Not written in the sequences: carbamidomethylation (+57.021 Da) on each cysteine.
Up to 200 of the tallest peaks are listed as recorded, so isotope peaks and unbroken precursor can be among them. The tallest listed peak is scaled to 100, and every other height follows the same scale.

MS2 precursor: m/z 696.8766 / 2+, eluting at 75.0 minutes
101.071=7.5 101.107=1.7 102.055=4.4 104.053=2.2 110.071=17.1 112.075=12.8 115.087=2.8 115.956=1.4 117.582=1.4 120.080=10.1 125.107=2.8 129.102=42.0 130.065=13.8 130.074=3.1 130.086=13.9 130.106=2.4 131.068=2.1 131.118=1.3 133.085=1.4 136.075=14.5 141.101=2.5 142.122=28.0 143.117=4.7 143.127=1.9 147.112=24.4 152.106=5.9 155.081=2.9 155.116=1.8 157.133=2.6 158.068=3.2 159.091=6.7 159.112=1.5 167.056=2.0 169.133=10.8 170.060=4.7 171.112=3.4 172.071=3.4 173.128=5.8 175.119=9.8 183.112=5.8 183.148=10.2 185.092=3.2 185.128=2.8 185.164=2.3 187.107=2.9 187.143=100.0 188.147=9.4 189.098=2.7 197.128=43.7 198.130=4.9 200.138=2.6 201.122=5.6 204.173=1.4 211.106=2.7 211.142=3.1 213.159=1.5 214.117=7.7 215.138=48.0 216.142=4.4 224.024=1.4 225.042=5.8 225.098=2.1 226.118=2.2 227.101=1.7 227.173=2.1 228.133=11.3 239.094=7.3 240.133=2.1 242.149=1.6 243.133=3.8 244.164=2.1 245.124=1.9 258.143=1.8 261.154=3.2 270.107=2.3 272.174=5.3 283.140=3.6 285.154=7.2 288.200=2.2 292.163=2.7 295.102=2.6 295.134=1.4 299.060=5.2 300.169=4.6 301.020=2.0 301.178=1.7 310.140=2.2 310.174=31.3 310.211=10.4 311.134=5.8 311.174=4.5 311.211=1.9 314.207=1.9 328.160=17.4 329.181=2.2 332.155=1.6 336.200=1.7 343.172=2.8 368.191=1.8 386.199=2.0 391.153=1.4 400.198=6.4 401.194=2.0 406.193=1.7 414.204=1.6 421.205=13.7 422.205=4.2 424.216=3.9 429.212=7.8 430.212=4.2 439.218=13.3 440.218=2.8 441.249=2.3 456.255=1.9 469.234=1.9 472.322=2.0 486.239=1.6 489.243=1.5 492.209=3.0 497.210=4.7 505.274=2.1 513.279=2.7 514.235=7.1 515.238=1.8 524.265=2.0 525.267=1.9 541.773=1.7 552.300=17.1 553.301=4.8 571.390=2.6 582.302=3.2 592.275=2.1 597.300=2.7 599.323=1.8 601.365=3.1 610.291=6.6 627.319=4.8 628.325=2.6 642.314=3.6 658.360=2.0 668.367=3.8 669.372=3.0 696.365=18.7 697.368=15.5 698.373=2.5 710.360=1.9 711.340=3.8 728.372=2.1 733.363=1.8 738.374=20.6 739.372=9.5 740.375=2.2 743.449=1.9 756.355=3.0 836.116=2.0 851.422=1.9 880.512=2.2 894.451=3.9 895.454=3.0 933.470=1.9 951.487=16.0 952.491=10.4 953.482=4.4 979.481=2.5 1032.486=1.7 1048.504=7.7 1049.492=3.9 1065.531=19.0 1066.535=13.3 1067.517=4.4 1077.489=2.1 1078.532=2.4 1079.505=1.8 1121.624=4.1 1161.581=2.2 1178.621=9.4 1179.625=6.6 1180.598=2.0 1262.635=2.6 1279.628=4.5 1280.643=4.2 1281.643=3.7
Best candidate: ITLNGK(fo)WLEYK
Certainty: 90%
Mods: formylation on K6 | Molecular formula: C66H101N15O18 | Theoretical neutral mass: 1391.7449 Da | Precursor error: -4.5 ppm | Bonds covered: 8 of 10 | Organism: Nitrospira moscoviensis | Neutral mass: 1391.739 Da | Order not fixed by the main ion series: I1-T2, G5-K6
Fragment assignments: 147.112 -> y1+, 310.174 -> y2+, 439.218 -> y3+, 552.300 -> y4+, 738.374 -> y5+, 951.487 -> y7+, 1065.531 -> y8+, 1178.621 -> y9+, 215.138 -> b2+, 129.102 -> y1-H2O+, 130.086 -> y1-NH3+, 292.163 -> y2-H2O+, 421.205 -> y3-H2O+, 933.470 -> y7-H2O+, 1048.504 -> y8-NH3+, 524.265 -> y8-H2O++, 1161.581 -> y9-NH3+, 1262.635 -> y10-NH3+, 197.128 -> b2-H2O+, 310.211 -> b3-H2O+, 187.143 -> a2+, 172.071 -> internal NG, 200.138 -> internal LN-CO, 214.117 -> internal GK(fo), 228.133 -> internal LN, 243.133 -> internal LE, 272.174 -> internal WL-CO, 285.154 -> internal LNG, 300.169 -> internal WL, 328.160 -> internal NGK(fo), 329.181 -> internal TLN, 343.172 -> internal K(fo)W, 386.199 -> internal TLNG, 400.198 -> internal GK(fo)W, 406.193 -> internal LEY, 429.212 -> internal WLE, 456.255 -> internal K(fo)WL, 513.279 -> internal GK(fo)WL, 514.235 -> internal NGK(fo)W, 592.275 -> internal WLEY, 101.107 -> Imm-K, 102.055 -> Imm-E, 136.075 -> Imm-Y, 159.091 -> Imm-W, 188.147 -> a2+ 13C, 198.130 -> b2-H2O+ 13C, 216.142 -> b2+ 13C, 311.174 -> y2+ 13C, 311.211 -> b3-H2O+ 13C, 422.205 -> y3-H2O+ 13C, 430.212 -> internal WLE 13C, 440.218 -> y3+ 13C, 515.238 -> internal NGK(fo)W 13C, 553.301 -> y4+ 13C, 739.372 -> y5+ 13C, 740.375 -> y5+ 13C2, 952.491 -> y7+ 13C, 1066.535 -> y8+ 13C, 1179.625 -> y9+ 13C

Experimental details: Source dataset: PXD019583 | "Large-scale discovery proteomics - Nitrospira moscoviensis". Source organism: Nitrospira moscoviensis. The sample: run type: fraction series; strain: M-1; genome: NZ_CP011801.1; material: cells; medium: NOB mineral salts medium with nitrite; setting: membrane bioreactor, steady state; extract: soluble protein fraction, high pH reversed-phase fractionated; fraction: high pH fraction 6. Proteins were proteolysed with trypsin. The instrument was Q Exactive.